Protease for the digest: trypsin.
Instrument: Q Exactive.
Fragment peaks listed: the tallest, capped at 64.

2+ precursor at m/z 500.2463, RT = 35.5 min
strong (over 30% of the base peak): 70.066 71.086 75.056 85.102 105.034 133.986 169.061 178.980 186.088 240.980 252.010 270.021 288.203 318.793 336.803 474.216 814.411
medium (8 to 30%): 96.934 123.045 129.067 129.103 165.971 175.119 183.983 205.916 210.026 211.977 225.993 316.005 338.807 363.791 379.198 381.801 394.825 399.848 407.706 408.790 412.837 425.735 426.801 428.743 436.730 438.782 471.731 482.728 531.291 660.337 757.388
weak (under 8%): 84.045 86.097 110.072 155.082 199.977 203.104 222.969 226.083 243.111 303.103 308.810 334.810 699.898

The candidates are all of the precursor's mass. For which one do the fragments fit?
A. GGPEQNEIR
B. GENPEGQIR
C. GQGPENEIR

Result: C, GQGPENEIR.

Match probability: 0.99
Fragment assignments: y7+ at 814.41, immonium P at 70.07, b2+ at 186.09, b2-NH3+ at 169.06, y2+ at 288.20, y6++ at 379.20, y6+ at 757.39, y1+ at 175.12, y4+ at 531.29, y8++ at 471.73, y5+ at 660.34, y7++ at 407.71, b3-NH3+ at 226.08, immonium L/I at 86.10, b3+ at 243.11, immonium E-H2O at 84.05